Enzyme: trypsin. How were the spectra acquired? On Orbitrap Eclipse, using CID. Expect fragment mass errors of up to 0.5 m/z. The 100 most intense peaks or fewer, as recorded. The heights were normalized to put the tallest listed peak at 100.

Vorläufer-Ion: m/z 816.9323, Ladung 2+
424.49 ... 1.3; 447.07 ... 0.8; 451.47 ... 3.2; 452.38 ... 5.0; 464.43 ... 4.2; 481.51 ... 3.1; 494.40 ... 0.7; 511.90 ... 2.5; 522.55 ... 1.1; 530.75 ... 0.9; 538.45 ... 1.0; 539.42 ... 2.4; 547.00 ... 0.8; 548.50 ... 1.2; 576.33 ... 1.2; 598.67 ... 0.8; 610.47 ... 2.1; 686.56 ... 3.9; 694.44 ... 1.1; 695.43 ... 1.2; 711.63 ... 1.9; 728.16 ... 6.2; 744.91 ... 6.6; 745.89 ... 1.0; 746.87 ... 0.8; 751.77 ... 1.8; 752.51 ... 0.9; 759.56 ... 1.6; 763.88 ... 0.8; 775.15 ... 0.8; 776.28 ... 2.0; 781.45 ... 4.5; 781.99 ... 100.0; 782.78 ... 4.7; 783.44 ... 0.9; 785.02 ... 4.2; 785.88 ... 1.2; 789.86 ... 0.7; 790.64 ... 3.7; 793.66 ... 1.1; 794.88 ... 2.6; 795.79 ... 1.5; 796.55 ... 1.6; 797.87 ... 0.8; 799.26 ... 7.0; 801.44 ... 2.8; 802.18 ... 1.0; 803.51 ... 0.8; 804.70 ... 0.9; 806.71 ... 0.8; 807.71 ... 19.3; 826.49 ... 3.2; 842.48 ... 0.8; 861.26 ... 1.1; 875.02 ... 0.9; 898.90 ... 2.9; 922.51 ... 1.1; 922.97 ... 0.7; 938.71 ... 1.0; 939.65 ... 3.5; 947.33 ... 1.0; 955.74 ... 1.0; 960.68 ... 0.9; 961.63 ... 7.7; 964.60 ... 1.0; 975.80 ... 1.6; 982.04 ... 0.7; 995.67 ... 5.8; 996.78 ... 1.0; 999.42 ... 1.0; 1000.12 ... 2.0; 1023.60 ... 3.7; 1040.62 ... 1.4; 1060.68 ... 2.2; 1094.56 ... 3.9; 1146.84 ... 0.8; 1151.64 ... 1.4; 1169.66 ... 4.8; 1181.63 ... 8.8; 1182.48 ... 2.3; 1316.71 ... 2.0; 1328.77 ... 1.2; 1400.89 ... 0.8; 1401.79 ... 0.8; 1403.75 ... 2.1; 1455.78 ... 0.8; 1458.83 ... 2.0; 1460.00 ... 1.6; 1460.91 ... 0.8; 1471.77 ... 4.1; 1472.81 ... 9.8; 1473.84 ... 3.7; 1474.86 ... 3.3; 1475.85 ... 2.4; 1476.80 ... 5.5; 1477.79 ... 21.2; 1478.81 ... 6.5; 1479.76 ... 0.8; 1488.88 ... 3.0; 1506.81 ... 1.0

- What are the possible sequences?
  [+304.2071]-FSATDLTEFAAR
Assignment confidence: 0.99

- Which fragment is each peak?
  452.38,b1
464.43,y4
539.42,b2
610.47,b3
826.49,b5
939.65,b6
1023.60,y9
1094.56,y10
1169.66,b8
1181.63,y11
1182.48,y11 M+1
1316.71,b9
1458.83,b11
1460.00,b11 M+1

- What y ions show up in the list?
  y4, y9, y10 and y11.